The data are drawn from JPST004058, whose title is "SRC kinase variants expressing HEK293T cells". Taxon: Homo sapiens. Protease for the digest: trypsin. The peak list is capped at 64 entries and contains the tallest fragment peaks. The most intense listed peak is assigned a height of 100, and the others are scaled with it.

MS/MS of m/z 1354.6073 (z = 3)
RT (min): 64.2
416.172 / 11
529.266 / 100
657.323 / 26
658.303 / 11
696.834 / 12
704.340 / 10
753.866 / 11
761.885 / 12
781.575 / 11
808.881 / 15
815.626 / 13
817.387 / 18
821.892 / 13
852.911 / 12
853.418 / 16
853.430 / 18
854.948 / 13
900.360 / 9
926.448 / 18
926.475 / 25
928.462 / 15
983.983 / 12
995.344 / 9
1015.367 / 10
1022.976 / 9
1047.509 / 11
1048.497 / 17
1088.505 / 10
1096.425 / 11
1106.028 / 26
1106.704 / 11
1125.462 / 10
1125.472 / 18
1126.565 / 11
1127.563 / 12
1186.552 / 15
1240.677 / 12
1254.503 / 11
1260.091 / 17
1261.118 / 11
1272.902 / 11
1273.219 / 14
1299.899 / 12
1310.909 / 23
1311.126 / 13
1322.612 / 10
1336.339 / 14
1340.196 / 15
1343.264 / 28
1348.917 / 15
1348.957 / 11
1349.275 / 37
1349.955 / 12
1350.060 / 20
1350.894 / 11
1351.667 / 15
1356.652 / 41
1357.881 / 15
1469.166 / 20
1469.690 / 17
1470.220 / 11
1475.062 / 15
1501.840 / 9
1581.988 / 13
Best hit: KDPEERPTFEYLQSFLEDYFTATEPQY(ph)QPGENL
Assignment confidence: weak, 60%
Alternatives: none
Neutral mass: 4060.800 Da
Fragment assignments: 529.266: y5, 657.323: y6, 696.834: b11++, 808.881: b13-NH3++, 817.387: b13++, 900.360: y7, 1125.462: y9, 1254.503: y10, 1348.917: precursor-NH3+++, 1469.166: b24++